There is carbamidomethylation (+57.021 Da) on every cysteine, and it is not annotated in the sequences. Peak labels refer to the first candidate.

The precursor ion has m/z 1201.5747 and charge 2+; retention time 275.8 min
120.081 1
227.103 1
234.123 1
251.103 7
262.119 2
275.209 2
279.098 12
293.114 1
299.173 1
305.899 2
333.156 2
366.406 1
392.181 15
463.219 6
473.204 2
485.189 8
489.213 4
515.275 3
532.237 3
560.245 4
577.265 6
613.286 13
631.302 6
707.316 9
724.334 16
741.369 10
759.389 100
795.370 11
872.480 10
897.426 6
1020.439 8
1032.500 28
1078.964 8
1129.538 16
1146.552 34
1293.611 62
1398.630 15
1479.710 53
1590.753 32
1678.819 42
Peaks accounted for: 120.081 = immonium F; 227.103 = int PE; 234.123 = int NF-28; 251.103 = a2; 262.119 = int NF; 275.209 = y2; 279.098 = b2; 299.173 = int LAN; 333.156 = int ANF; 392.181 = b3; 463.219 = b4; 485.189 = int PEEE; 515.275 = y4-18; 560.245 = b5-17; 577.265 = b5; 613.286 = int PEEEK; 707.316 = b6-17; 724.334 = b6; 741.369 = y6-18; 759.389 = y6; 795.370 = b7; 872.480 = y7; 1032.500 = y8; 1129.538 = y9-17; 1146.552 = y9; 1293.611 = y10; 1479.710 = y12; 1590.753 = y13-17; 1678.819 = y14
Shortlist:
- DYLANFAQSVFNCLPEEEKK [secure]
Modified residues: only the fixed ones
Theoretical neutral mass: 2401.1260 Da
Precursor mass error: +3.7 ppm
Explained intensity: 90%
Source protein: phosphoglucomutase (alpha-D-glucose-1,6-bisphosphate-dependent) (BN1205_033350, A0A0F7USE7)
Taxon: Toxoplasma gondii
Measured neutral mass: 2401.135 Da
Order taken from the database: D1-Y2, S9-V10, P15-E18

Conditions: Species listed for the study: Homo sapiens and Toxoplasma gondii RH. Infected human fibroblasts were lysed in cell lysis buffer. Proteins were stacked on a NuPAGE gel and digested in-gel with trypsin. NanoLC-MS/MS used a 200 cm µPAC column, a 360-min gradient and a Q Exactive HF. Sample details: strain: RH AP2XII-1 mAID / AP2XI-2 mAID; material: infected human foreskin fibroblast cells; genotype: AP2XII-1 and AP2XI-2 conditional double knockdown (auxin-inducible degron); treatment: indole-3-acetic acid (AP2 depletion); time: 48 h; medium: DMEM with 10% fetal bovine serum. Peptides were produced with trypsin as the protease. The instrument in this experiment was Q Exactive HF.